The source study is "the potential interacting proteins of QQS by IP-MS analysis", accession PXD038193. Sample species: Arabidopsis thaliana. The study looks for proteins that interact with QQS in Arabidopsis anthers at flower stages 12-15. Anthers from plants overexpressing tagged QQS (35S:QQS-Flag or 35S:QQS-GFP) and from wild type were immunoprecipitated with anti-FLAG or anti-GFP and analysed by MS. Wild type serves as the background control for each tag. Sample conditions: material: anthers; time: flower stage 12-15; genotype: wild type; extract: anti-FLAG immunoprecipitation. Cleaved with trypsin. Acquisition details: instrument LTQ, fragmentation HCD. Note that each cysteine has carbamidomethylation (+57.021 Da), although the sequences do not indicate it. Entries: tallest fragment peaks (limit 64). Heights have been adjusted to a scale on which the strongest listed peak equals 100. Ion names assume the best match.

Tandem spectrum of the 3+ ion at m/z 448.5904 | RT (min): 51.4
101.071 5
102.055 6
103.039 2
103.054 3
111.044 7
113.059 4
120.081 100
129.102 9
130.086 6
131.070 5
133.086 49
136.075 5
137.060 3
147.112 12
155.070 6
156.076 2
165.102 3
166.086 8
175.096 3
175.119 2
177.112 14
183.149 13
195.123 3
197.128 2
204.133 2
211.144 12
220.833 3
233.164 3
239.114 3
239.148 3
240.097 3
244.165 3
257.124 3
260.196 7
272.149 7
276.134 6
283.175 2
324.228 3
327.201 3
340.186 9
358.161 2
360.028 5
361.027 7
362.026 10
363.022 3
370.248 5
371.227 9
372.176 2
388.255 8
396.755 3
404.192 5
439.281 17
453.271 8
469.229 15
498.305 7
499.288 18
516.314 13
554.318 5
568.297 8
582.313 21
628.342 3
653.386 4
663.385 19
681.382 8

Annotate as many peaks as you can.
immonium F 120.081
b(5)+ 582.313
y(5)+ 663.385
y(4)-NH3+ 499.288
internal PIEE 469.229
y(4)+ 516.314
a(2)+ 183.149
y(1)+ 147.112
b(2)+ 211.144
internal PIE 340.186
y(3)-NH3+ 371.227
y(1)-H2O+ 129.102
internal PIEEV 568.297
y(3)+ 388.255
b(4)+ 453.271
b(6)+ 681.382
y(4)-H2O+ 498.305
y(2)+ 260.196
immonium E 102.055
y(1)-NH3+ 130.086
internal FQ 276.134
immonium Q 101.071
internal FQQ 404.192
y(3)-H2O+ 370.248
a(5)+ 554.318
a(6)+ 653.386
internal QQ 257.124
b(3)+ 324.228
internal IEE 372.176
internal EEV 358.161

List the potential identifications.
1. IPIEEVFQQLK | almost certain